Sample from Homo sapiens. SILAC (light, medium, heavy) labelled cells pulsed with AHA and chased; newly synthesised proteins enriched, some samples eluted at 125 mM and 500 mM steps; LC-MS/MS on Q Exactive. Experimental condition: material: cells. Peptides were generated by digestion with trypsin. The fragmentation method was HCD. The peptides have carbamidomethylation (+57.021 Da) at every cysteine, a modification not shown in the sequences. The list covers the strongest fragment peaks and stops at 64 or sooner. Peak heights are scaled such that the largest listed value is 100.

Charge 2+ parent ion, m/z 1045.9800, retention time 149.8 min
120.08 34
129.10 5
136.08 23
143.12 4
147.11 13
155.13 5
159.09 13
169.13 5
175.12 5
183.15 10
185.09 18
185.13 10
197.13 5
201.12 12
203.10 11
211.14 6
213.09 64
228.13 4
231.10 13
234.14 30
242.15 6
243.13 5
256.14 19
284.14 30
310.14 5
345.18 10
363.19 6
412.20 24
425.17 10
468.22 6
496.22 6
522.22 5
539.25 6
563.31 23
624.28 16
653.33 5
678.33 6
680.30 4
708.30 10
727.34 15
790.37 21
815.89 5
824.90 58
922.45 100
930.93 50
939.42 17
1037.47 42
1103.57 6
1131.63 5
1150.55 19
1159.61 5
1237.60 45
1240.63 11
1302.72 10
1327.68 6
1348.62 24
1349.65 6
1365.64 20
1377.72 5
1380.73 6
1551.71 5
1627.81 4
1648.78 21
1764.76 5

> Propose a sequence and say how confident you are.
ETPDPWQSLDPFDSLESK (almost certain, 99%)

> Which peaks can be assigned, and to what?
imm. F 120.08 | y1-H2O 129.10 | y1 147.11 | imm. W 159.09 | int(SL) 201.12 | a2 203.10 | b2-H2O 213.09 | b2 231.10 | y2 234.14 | int(LE) 243.13 | int(PW-CO) 256.14 | int(PW) 284.14 | b3-H2O 310.14 | y3-H2O 345.18 | y3 363.19 | int(PWQ) 412.20 | b4-H2O 425.17 | b5-H2O 522.22 | y5 563.31 | int(PDPWQ) 624.28 | y6 678.33 | b6-H2O 708.30 | int(PWQSLD) 727.34 | y14-H2O 2+ 815.89 | y14 2+ 824.90 | y8 922.45 | y16 2+ 930.93 | y9 1037.47 | y10 1150.55 | y11 1237.60 | y12-NH3 1348.62 | y12 1365.64 | y13 1551.71 | y14 1648.78

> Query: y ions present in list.
y1, y2, y3, y5, y6, y8, y9, y10, y11, y12, y13, y14 and y16.

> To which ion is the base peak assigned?
Peak m/z 922.45 -> y8: the last 8 residues (PFDSLESK), charge 1+.